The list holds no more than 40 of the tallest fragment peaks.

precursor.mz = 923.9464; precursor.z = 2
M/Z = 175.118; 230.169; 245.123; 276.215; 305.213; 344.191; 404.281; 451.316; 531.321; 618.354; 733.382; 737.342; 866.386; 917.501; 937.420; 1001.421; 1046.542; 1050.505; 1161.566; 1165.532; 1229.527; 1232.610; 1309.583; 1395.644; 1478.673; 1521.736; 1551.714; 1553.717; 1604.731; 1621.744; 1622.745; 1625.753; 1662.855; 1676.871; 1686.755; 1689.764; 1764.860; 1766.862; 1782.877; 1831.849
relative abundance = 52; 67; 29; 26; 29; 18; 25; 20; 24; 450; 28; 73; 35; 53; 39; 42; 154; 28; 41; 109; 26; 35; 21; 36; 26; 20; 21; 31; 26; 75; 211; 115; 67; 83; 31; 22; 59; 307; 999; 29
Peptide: [TMTpro]-M[Oxidation]M[Dioxidation]ADEALDSGLVSR (90%)
PTMs: a TMTpro tag on the N-terminus, oxidation on M1 and dioxidation on M2
Monoisotopic mass: 1845.8773 Da
Precursor error: +0.5 ppm
Matched intensity: 37%
Bonds covered: 10 of 13
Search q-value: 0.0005
Protein match: Delta(3,5)-Delta(2,4)-dienoyl-CoA isomerase, mitochondrial (Ech1, O35459)
Residues: 231-244
Observed mass: 1845.878 Da
Peak assignments:
175.118: y1
531.321: y5
618.354: y6
733.382: y7
917.501: y9
1046.542: y10
1161.566: y11
1232.610: y12
1395.644: y13
1001.421: b6
1229.527: b8
245.123: y2-NH3
344.191: y3-NH3
737.342: b4-CH4SO
866.386: b5-CH4SO
937.420: b6-CH4SO
1050.505: b7-CH4SO
1165.532: b8-CH4SO
1309.583: b10-CH4SO
1521.736: b12-CH4SO
305.213: cleaved tag

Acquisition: The origin of the sample is Mus musculus. The sample: strain: C57BL/6J; genotype: wild type; mixed in run: ages 6, 15, 24 and 30 months. Digestion: trypsin. Mass spectrometer used: Orbitrap Fusion Lumos.